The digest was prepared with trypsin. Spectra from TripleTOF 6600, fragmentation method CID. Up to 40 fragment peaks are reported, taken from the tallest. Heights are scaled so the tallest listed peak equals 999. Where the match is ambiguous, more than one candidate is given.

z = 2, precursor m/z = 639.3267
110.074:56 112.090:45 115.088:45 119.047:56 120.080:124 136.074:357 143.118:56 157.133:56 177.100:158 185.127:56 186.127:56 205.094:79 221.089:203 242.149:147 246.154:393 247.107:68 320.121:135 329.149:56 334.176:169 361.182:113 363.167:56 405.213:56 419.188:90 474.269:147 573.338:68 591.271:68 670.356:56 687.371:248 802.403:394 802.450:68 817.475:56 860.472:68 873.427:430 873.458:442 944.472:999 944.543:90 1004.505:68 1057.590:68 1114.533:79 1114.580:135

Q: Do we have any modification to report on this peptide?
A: None to report.

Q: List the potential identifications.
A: YGLAADNVLDAR [confident]

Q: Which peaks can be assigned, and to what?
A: 136.07: imm Y | 157.13: internal LA-CO | 185.13: internal LA | 221.09: b(2) | 242.15: internal GLA | 246.15: y(2) | 334.18: b(3) | 361.18: y(3) | 405.21: b(4) | 474.27: y(4) | 573.34: y(5) | 591.27: b(6) | 670.36: y(6)-NH3 | 687.37: y(6) | 802.40: y(7) | 873.46: y(8) | 944.47: y(9) | 1114.58: y(11)

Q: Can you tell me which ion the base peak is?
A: It is y(9) at m/z 944.472: the last 9 residues (AADNVLDAR), charge 1+.

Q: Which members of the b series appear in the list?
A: b2, b3, b4 and b6.